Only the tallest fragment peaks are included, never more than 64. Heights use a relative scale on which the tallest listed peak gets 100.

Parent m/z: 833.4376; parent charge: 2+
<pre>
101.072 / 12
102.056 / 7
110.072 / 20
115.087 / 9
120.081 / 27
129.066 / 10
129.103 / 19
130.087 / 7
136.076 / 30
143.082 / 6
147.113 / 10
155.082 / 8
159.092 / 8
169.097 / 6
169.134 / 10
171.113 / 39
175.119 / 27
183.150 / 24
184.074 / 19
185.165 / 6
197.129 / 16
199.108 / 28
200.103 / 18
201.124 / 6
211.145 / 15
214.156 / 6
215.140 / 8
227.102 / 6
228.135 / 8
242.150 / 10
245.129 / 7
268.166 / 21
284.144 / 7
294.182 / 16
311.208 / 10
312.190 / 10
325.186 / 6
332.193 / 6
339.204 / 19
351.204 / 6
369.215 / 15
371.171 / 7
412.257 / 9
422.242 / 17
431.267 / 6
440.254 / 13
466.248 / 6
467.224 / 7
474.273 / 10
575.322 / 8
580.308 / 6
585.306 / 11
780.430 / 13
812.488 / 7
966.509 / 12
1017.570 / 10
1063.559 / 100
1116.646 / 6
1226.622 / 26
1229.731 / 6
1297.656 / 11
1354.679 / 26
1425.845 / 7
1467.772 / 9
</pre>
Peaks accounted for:
* 175.12 = y1 +R
* 467.22 = y3 +YE
* 580.31 = y4 +I
* 780.43 = y6 +SI
* 966.51 = y7 +W
* 1063.56 = y8 +P
* 1226.62 = y9 +Y
* 1297.66 = y10 +A
* 1354.68 = y11 +G
* 1467.77 = y12 +L
* 199.11 = b2 +TP
* 312.19 = b3 +L
* 369.22 = b4 +G
* 440.25 = b5 +A
* 294.18 = b3-H2O
* 351.20 = b4-H2O
* 422.24 = b5-H2O
* 585.31 = b6-H2O
* 171.11 = a2
* 412.26 = a5
* 101.07 = internal-GA-CO
* 129.07 = internal-GA
* 183.15 = internal-PL-CO
* 201.12 = internal-SI
* 211.15 = internal-PL
* 242.15 = internal-LGA
* 268.17 = internal-PLG
* 339.20 = internal-PLGA
* 371.17 = internal-PWS
* 102.06 = immonium E
* 136.08 = immonium Y
* 159.09 = immonium W
Assignment: TPLGAYPWSIIYER, very high
Mass error: +2.6 ppm
Organism: Neurospora crassa

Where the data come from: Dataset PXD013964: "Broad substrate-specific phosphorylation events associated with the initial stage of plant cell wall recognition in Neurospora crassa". In terms of species, the sample is from Neurospora crassa. Sample conditions: strain: FGSC 2489; genotype: wild type; medium: Vogel's salts, pre-grown on 2% sucrose; treatment: D-galacturonic acid + L-rhamnose; dose: 1 mM each; time: 2 minute. Protease: trypsin. Data acquired on Q Exactive.